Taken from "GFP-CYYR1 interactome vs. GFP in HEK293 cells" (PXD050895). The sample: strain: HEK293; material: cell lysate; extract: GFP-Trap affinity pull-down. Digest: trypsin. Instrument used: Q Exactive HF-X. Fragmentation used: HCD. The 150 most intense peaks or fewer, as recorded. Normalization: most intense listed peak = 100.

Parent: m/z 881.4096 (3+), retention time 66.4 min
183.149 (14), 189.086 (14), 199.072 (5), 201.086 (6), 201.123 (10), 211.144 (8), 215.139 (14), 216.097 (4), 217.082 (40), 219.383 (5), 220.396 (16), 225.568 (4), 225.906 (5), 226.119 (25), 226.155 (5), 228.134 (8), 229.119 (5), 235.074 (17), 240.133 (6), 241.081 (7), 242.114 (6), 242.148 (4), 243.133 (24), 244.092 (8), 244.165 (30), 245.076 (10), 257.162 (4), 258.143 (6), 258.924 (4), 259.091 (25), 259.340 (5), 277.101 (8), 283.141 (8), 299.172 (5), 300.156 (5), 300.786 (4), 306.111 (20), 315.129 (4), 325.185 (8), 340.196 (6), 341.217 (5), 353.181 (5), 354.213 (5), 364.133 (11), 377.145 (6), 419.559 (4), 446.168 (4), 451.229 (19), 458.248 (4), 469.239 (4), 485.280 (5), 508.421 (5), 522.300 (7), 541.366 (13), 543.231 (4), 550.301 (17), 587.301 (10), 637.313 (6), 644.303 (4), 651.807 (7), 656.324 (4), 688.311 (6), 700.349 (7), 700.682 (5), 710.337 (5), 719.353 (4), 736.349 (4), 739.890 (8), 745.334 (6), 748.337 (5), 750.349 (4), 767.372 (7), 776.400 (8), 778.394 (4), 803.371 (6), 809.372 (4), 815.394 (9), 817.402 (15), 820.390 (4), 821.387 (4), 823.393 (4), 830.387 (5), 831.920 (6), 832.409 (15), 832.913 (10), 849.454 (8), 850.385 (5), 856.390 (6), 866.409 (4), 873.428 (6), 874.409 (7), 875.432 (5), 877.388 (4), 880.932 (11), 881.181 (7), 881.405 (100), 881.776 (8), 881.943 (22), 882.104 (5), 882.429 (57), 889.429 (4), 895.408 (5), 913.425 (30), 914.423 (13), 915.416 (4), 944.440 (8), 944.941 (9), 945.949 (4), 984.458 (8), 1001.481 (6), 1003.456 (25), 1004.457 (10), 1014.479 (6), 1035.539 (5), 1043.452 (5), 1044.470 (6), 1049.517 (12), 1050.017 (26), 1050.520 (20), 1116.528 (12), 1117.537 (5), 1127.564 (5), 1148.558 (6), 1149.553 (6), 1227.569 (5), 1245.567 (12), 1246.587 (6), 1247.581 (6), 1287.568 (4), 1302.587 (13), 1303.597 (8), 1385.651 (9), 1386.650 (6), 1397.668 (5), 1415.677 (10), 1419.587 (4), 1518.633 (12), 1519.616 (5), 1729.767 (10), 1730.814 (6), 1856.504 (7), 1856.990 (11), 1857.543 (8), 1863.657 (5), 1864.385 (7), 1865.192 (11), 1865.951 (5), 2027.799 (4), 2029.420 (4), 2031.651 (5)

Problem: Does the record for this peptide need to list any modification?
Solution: Nope.

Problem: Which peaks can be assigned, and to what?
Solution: 277.101 -> y(2) +EE | 364.133 -> y(3) +S | 688.311 -> y(6) +PQV | 745.334 -> y(7) +G | 913.425 -> y(9) +PA | 984.458 -> y(10) +A | 1397.668 -> y(14) | 258.143 -> b(2) +KE | 587.301 -> b(5) +SLE | 803.371 -> b(7) +SE | 874.409 -> b(8) +A | 1003.456 -> b(9) +E | 1116.528 -> b(10) +L | 1245.567 -> b(11) +E | 1302.587 -> b(12) +G | 651.807 -> b(12)(2+) | 1415.677 -> b(13) +L | 259.091 -> y(2)-18 | 895.408 -> y(9)-18 | 240.133 -> b(2)-18 | 656.324 -> b(6)-18 | 856.390 -> b(8)-18 | 1227.569 -> b(11)-18 | 881.405 -> p(3+) | 226.119 -> PAG internal | 283.141 -> GPQ internal | 299.172 -> GLQ internal | 300.156 -> LEG internal | 315.129 -> QDA internal | 325.185 -> PQV internal | 451.229 -> PAGPQ internal | 914.423 -> y(9) isotope | 1004.457 -> b(9) isotope | 1117.537 -> b(10) isotope | 1303.597 -> b(12) isotope

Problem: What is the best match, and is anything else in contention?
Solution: KESLESEAELEGLQDAPAGPQVSEE
Posterior probability: 0.90
Alternatives: -
Probably mixed in: SM(+15.99)AASGNLGHTPFVDEL (2+, m/z 881.41): 235.074 -> b(2) | 306.111 -> b(3) | 377.145 -> b(4) | 719.353 -> y(6) | 1014.479 -> y(9) | 1043.452 -> b(11) | 1127.564 -> y(10) | 1287.568 -> b(13)